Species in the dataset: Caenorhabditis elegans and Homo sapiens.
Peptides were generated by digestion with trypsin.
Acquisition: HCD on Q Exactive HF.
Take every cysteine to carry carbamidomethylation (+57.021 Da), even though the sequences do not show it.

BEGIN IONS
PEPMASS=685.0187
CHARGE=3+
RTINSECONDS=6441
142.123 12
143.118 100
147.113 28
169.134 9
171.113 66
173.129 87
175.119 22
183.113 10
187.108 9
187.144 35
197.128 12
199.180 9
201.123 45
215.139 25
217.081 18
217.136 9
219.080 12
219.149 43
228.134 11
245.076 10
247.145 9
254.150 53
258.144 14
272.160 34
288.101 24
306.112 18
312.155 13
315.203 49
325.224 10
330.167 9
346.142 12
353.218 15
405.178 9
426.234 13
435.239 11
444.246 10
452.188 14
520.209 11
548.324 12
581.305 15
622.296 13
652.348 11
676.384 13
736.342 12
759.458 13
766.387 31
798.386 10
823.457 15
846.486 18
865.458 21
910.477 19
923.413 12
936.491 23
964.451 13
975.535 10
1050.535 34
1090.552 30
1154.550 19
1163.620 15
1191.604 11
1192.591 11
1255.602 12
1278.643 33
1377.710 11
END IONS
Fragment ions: 147.11 (y1 +K), 315.20 (y3 +PA), 444.25 (y4 +E), 581.31 (y5 +H), 652.35 (y6 +A), 766.39 (y7 +N), 865.46 (y8 +V), 936.49 (y9 +A), 1050.54 (y10 +N), 1163.62 (y11 +L), 1278.64 (y12 +D), 1377.71 (y13 +V), 171.11 (b2 +AV), 272.16 (b3 +T), 201.12 (y2-NH3), 426.23 (y4-H2O), 254.15 (b3-H2O), 353.22 (b4-H2O), 143.12 (a2), 187.11 (internal VS), 219.08 (internal SM), 228.13 (internal LN), 288.10 (internal SSM-H2O), 306.11 (internal SSM), 346.14 (internal MVD), 405.18 (internal VSSM), 452.19 (internal NAHE)
Proposed peptide: AVTVSSMVDLNAVNAHEPAK
How sure: 0.99
Formula: C87H145N25O30S | Calculated mass: 2052.0310 Da | Precursor error: +1.6 ppm | Bonds covered: 14 of 19 | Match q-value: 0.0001 | Protein's organism: Caenorhabditis elegans | Neutral mass: 2052.034 Da